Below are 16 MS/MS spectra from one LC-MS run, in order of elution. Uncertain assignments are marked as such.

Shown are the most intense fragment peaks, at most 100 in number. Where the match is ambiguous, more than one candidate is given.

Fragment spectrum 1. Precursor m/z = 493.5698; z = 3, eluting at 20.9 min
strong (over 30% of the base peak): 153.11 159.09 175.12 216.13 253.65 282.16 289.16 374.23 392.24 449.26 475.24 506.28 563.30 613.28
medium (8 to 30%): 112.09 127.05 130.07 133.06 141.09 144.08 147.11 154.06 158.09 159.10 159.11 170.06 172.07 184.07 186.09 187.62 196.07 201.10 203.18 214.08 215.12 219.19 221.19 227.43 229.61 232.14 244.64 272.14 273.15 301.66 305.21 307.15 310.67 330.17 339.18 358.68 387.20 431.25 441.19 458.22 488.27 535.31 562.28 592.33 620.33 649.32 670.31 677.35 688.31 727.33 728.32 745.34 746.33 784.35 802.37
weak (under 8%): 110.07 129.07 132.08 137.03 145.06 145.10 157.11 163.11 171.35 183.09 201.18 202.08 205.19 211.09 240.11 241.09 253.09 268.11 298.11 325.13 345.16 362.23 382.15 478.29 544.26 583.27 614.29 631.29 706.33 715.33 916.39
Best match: no reliable match

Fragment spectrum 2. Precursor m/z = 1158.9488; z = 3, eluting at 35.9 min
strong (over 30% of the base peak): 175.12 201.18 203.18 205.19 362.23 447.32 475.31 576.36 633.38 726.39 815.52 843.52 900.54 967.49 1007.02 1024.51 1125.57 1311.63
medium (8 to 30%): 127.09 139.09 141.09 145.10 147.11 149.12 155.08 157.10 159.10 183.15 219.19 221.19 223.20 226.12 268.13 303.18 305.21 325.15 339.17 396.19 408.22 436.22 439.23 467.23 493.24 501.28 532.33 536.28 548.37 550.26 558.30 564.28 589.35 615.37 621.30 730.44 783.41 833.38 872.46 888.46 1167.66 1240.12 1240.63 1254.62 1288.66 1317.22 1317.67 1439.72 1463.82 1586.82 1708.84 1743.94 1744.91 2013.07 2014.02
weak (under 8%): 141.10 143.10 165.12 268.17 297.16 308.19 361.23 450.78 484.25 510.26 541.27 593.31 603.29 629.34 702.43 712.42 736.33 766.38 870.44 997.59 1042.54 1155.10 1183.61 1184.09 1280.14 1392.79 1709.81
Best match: [+304.2054]-GLTGPIGPPGPAGAN[+0.9840]GEK[+304.2054]GEVGPPGPAGTAGAR via the M+1 peak
P(correct): 0.80
Alternatives: [+304.2054]-GLTGPIGPPGPAGANGEK[+304.2054]GEVGPPGPAGTAGAR via the M+2 peak - 0.05
Interpreted peaks (top candidate): 175.12 is y1+ | 226.12 is internal GPA | 268.17 is internal GPI | 297.16 is internal PAGA | 303.18 is y3+ | 362.23 is b1+ | 447.32 is a2+ | 475.31 is b2+ | 548.37 is a3+ | 576.36 is b3+ | 615.37 is b4-H2O+ | 633.38 is b4+ | 712.42 is b5-H2O+ | 730.44 is b5+ | 815.52 is a6+ | 843.52 is b6+ | 900.54 is b7+ | 997.59 is b8+

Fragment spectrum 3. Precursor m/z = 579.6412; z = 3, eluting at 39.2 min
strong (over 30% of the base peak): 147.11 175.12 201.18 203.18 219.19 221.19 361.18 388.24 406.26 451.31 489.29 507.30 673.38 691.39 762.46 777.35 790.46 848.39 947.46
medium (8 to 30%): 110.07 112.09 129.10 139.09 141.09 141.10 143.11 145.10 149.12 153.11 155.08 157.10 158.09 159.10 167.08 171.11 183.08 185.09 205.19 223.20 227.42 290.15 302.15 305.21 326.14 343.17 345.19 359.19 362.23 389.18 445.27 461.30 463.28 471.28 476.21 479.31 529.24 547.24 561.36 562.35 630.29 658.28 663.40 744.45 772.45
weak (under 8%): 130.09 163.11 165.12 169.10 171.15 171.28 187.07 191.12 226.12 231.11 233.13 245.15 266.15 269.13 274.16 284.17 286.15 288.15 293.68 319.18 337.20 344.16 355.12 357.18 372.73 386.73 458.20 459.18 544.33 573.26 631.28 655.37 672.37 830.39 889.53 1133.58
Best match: no confident match

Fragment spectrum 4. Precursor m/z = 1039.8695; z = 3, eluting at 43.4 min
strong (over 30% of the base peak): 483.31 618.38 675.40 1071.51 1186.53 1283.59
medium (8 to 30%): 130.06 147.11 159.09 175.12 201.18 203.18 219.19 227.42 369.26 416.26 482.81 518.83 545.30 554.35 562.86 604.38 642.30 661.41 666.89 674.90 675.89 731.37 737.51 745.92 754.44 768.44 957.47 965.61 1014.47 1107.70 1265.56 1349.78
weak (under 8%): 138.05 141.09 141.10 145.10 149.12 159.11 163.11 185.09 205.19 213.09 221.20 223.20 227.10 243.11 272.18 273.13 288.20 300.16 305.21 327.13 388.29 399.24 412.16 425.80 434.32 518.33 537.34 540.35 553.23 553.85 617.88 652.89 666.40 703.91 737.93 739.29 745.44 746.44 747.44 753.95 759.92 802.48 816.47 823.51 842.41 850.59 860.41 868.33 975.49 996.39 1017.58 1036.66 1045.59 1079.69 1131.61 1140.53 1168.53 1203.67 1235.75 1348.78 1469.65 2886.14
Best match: [+304.2054]-K[+304.2054]IDAAQNWLADPN[+0.9840]GGPEGEEQIR
P(correct): 0.99
Interpreted peaks: 159.09 is Imm-W | 175.12 is y1+ | 213.09 is internal DP | 227.10 is internal PE | 243.11 is internal QN | 288.20 is y2+ | 305.21 is cleaved tag | 327.13 is internal PN[+0.9840]GG | 369.26 is b1++ | 399.24 is y3-NH3+ | 416.26 is y3+ | 425.80 is b2++ | 483.31 is b3++ | 518.83 is b4++ | 545.30 is y4+ | 553.23 is internal PN[+0.9840]GGPE | 554.35 is b5++ | 618.38 is b6++ | 642.30 is y12++ | 666.40 is b7-H2O++ | 666.89 is b7-NH3++ | 675.40 is b7++ | 731.37 is y6+ | 737.51 is b1+ | 759.92 is b8-NH3++ | 768.44 is b8++ | 816.47 is b9-NH3++ | 842.41 is y7-H2O+ | 850.59 is b2+ | 860.41 is y7+ | 957.47 is y8+ | 965.61 is b3+ | 1014.47 is y9+ | 1036.66 is b4+ | 1071.51 is y10+ | 1107.70 is b5+ | 1168.53 is y11-H2O+ | 1186.53 is y11+ | 1235.75 is b6+ | 1265.56 is y12-H2O+ | 1283.59 is y12+ | 1349.78 is b7+ | 1469.65 is y14+

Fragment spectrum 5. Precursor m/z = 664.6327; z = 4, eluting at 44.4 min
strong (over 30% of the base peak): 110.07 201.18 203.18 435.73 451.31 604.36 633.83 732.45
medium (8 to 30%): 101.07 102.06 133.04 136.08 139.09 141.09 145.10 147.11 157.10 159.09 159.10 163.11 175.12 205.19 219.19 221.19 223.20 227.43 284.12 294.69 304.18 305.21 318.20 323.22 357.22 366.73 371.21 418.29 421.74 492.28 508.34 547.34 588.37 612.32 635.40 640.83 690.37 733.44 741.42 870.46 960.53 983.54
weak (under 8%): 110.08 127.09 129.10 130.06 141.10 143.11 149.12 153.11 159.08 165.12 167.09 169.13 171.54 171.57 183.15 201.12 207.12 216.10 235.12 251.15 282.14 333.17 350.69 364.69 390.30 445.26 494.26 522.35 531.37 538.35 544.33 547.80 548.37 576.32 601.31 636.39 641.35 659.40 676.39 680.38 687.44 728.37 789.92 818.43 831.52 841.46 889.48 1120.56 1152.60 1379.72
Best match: [+304.2054]-LEGHELPADLPPHLVPPSK[+304.2054] via the M+1 peak
P(correct): 0.99
Interpreted peaks: 102.06 is Imm-E | 110.07 is Imm-H | 207.12 is internal PH-CO | 235.12 is internal PH | 251.15 is internal HL | 282.14 is internal PPS | 284.12 is internal PAD | 305.21 is cleaved tag | 318.20 is y3++ | 366.73 is y4++ | 371.21 is b4++ | 390.30 is a1+ | 418.29 is b1+ | 435.73 is b5++ | 445.26 is internal LPPH | 451.31 is y1+ | 492.28 is b6++ | 538.35 is y2+ | 547.34 is b2+ | 576.32 is b8++ | 604.36 is b3+ | 633.83 is b9++ | 635.40 is y3+ | 690.37 is b10++ | 732.45 is y4+ | 741.42 is b4+ | 831.52 is y5+ | 870.46 is b5+ | 983.54 is b6+ | 1379.72 is b10+

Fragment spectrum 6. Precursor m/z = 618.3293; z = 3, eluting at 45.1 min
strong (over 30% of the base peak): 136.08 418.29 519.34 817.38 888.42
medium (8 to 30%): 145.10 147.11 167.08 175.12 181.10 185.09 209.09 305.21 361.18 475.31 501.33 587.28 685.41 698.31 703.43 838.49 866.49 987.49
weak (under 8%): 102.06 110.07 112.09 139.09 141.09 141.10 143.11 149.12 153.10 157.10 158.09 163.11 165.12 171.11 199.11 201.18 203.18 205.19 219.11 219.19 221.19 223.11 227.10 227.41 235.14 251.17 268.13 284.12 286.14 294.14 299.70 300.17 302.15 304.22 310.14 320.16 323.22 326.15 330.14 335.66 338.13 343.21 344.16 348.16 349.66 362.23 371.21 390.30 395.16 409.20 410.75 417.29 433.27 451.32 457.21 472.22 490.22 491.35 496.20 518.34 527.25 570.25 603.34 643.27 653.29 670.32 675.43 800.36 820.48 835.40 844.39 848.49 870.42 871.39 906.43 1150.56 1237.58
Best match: no peptide assigned

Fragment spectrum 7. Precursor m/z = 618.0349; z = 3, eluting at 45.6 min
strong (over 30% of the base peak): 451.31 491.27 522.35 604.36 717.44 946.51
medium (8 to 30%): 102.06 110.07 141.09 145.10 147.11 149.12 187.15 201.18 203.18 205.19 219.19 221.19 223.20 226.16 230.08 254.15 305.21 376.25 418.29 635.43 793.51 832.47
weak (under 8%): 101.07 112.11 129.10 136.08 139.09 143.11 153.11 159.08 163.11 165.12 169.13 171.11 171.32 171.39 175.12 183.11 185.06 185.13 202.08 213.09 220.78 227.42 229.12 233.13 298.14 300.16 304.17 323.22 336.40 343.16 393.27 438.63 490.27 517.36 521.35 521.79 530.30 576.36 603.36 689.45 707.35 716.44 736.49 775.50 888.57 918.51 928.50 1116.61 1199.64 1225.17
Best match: [+304.2054]-ADLIN[+0.9840]NLGTIAK[+304.2054]
P(correct): 0.98
Interpreted peaks: 159.08 is internal GT | 171.11 is internal LG | 185.13 is internal IA | 202.08 is internal N[+0.9840]N-CO | 229.12 is internal DL | 230.08 is internal N[+0.9840]N | 343.16 is internal IN[+0.9840]N | 376.25 is b1+ | 451.31 is y1+ | 491.27 is b2+ | 522.35 is y2+ | 576.36 is a3+ | 604.36 is b3+ | 635.43 is y3+ | 689.45 is a4+ | 717.44 is b4+ | 736.49 is y4+ | 775.50 is y5-H2O+ | 793.51 is y5+ | 832.47 is b5+ | 888.57 is y6-H2O+ | 918.51 is a6+ | 928.50 is b6-H2O+ | 946.51 is b6+ | 1116.61 is b8+ | 1199.64 is b9-H2O+

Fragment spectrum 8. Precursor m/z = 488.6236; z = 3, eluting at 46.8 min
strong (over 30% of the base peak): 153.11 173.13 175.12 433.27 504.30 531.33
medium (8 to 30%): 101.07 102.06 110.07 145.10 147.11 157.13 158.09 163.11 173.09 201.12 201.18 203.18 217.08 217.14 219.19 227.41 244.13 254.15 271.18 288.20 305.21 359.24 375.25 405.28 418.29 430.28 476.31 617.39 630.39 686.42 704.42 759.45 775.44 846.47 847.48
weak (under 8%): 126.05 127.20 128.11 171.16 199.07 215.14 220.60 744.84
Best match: [+304.2054]-QALSEVTAALR via the M+1 peak
P(correct): 0.99
Interpreted peaks: 101.07 is Imm-Q | 102.06 is Imm-E | 158.09 is y1-NH3+ | 173.09 is internal TA | 173.13 is internal LS-CO | 175.12 is y1+ | 199.07 is internal SE-H2O | 201.12 is internal LS | 217.08 is internal SE | 244.13 is internal TAA | 271.18 is y2-NH3+ | 288.20 is y2+ | 359.24 is y3+ | 405.28 is a1+ | 430.28 is y4+ | 433.27 is b1+ | 476.31 is a2+ | 504.30 is b2+ | 531.33 is y5+ | 617.39 is b3+ | 630.39 is y6+ | 686.42 is b4-H2O+ | 704.42 is b4+ | 759.45 is y7+ | 846.47 is y8+

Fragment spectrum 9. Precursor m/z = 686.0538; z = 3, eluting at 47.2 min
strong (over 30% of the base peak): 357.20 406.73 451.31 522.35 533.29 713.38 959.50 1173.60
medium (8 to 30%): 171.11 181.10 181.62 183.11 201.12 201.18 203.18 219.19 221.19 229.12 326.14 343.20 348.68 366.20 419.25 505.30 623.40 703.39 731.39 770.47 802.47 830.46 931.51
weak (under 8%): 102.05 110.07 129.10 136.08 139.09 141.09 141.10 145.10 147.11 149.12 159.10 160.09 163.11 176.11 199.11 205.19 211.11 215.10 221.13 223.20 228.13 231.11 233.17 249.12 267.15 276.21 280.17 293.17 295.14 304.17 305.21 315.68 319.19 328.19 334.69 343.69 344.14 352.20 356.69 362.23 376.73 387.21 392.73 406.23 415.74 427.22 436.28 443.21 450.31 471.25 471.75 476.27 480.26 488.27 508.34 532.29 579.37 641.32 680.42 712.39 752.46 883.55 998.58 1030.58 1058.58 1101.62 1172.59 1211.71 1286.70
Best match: no confident match

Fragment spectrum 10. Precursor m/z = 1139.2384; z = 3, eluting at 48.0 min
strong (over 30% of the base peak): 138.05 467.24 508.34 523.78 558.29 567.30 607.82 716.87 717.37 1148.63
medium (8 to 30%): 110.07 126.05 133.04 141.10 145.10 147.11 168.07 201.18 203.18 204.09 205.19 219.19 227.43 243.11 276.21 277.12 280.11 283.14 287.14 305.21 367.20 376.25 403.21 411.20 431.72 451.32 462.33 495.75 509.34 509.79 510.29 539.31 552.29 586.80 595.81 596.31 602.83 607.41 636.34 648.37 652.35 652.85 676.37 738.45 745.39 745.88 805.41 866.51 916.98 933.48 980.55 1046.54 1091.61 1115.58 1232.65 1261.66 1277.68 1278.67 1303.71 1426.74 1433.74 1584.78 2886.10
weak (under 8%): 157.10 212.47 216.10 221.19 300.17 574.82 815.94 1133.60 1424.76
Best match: [+304.2054]-AYHEQLSVAEITNAC[+57.0215]FEPANQM[+57.0215]VK[+304.2054]
P(correct): 0.35
Interpreted peaks: 110.07 is Imm-H | 133.04 is Imm-C(cam) | 216.10 is internal TN | 243.11 is internal NQ | 283.14 is internal PAN | 287.14 is internal TNA | 376.25 is b1+ | 403.21 is b4++ | 411.20 is internal PANQ | 451.32 is y1+ | 467.24 is b5++ | 523.78 is b6++ | 539.31 is b2+ | 558.29 is b7-H2O++ | 567.30 is b7++ | 574.82 is y7++ | 607.82 is b8-H2O++ | 648.37 is a3+ | 652.35 is b9++ | 652.85 is b9++ 13C | 676.37 is b3+ | 716.87 is b10++ | 717.37 is b10++ 13C | 738.45 is y3+ | 805.41 is b4+ | 866.51 is y4+ | 933.48 is b5+ | 980.55 is y5+ | 1046.54 is b6+ | 1115.58 is b7-H2O+ | 1133.60 is b7+ | 1148.63 is y7+ | 1232.65 is b8+ | 1277.68 is y8+ | 1303.71 is b9+ | 1424.76 is y9+ | 1584.78 is y10+

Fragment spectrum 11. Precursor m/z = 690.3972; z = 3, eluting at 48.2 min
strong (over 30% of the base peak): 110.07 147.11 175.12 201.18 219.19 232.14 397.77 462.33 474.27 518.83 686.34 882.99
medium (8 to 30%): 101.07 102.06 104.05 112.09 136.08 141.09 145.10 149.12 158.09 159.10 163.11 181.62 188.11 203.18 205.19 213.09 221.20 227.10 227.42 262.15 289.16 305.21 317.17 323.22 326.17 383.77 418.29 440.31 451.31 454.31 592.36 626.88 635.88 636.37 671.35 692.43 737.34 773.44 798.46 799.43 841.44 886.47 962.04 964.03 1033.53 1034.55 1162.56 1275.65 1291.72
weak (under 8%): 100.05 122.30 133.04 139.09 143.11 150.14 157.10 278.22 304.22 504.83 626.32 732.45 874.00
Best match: no peptide assigned

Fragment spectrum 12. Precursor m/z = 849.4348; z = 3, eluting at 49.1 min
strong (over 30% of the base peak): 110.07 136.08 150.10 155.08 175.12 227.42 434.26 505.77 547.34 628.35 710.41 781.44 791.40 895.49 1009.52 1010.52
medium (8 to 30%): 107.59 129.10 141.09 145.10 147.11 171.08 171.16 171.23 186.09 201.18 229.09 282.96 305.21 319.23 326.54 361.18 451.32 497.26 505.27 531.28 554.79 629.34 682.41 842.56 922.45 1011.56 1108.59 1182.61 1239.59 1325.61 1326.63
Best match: unassigned

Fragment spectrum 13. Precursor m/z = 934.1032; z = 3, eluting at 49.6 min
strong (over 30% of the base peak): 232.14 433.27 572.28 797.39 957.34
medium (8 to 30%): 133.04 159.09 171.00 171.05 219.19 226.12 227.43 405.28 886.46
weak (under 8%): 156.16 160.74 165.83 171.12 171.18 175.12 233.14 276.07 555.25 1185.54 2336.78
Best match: [+304.2054]-QPPDSGPMC[+57.0215]DLLWSDPQPQN[+0.9840]GR
P(correct): 0.90
Interpreted peaks: 133.04 is Imm-C(cam) | 159.09 is Imm-W | 175.12 is y1+ | 226.12 is internal PQ | 232.14 is y2+ | 276.07 is internal C[+57.0215]D | 405.28 is a1+ | 433.27 is b1+ | 555.25 is y5-NH3+ | 572.28 is y5+ | 797.39 is y7+ | 886.46 is b6+ | 1185.54 is y10+

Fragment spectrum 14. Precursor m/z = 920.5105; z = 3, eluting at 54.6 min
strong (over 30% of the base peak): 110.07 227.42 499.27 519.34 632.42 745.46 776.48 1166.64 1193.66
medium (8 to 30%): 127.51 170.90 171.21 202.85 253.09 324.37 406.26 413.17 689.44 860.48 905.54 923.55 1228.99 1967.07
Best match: [+304.2054]-TIIGSFN[+0.9840]GALSTVPVHDLGSTVIR
P(correct): 0.90
Interpreted peaks: 110.07 is Imm-H | 253.09 is internal HD | 406.26 is b1+ | 499.27 is y9++ | 519.34 is b2+ | 632.42 is b3+ | 689.44 is b4+ | 745.46 is y7+ | 776.48 is b5+ | 860.48 is y8+ | 905.54 is b6-H2O+ | 923.55 is b6+ | 1166.64 is b9+ | 1193.66 is y11+

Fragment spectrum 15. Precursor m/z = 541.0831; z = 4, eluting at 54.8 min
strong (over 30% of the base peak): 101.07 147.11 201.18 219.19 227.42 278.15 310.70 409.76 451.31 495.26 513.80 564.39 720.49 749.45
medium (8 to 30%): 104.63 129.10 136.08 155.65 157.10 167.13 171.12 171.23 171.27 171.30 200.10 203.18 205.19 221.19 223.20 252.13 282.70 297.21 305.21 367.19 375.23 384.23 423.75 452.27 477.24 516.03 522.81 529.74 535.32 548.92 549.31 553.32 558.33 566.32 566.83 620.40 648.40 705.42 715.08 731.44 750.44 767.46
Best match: unassigned

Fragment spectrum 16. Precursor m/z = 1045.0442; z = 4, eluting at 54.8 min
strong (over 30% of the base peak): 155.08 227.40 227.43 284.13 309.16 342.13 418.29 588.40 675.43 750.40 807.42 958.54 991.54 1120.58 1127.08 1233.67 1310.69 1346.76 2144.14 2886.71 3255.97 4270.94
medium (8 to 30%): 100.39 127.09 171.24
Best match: [+304.2054]-LGLSPGEPSPAPGTTEAGPPNPDESAVLLEAIGPVHQNR via the M+1 peak
P(correct): 0.90
Interpreted peaks: 127.09 is internal PG-CO | 155.08 is internal PG | 284.13 is internal PGE | 309.16 is internal PPN | 342.13 is internal PDE | 418.29 is b1+ | 588.40 is b3+ | 675.43 is b4+ | 750.40 is y6+ | 807.42 is y7+ | 958.54 is b7+ | 991.54 is y9+ | 1120.58 is y10+ | 1127.08 is y21++ | 1233.67 is y11+ | 1346.76 is y12+

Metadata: This sample is of Capra hircus origin. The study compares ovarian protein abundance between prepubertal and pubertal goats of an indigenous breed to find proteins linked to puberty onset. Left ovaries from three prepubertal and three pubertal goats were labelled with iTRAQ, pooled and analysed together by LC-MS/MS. The protease here was trypsin. Mass spectrometer used: Q Exactive HF.